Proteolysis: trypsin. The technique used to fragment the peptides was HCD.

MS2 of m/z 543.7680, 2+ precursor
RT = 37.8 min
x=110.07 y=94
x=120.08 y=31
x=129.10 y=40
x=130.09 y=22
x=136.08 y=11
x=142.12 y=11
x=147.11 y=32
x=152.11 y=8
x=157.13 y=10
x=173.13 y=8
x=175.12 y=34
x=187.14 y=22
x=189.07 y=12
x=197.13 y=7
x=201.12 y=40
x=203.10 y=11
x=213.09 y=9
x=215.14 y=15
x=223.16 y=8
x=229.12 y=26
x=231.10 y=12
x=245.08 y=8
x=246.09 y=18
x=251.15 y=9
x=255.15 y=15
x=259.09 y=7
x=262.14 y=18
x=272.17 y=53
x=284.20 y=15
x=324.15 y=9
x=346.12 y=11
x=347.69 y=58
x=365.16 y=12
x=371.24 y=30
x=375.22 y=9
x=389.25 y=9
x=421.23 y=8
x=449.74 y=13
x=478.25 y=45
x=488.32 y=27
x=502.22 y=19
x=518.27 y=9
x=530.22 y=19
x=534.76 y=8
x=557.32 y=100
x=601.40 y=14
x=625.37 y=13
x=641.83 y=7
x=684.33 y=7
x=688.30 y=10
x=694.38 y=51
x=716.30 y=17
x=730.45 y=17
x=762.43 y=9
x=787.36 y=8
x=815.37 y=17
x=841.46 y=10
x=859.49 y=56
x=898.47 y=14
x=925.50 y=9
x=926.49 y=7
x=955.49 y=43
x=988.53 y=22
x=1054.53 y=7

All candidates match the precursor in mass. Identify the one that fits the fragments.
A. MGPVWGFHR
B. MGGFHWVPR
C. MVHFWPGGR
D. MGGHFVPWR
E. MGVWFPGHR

B.

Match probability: 99%
Matched peaks: 175.12 y1, 272.17 y2, 371.24 y3, 557.32 y4, 694.38 y5, 347.69 y5++, 421.23 y6++, 898.47 y7, 449.74 y7++, 955.49 y8, 478.25 y8++, 189.07 b2, 246.09 b3, 530.22 b5, 716.30 b6, 815.37 b7, 255.15 y2-NH3, 502.22 a5, 688.30 a6, 534.76 precursor-H2O++, 197.13 internal VP, 324.15 internal HW, 110.07 immonium H, 120.08 immonium F
Probable co-eluting peptide: VEEEIVTLR [z=2] - 229.12 b2, 389.25 y3, 488.32 y4, 601.40 y5, 859.49 y7, 988.53 y8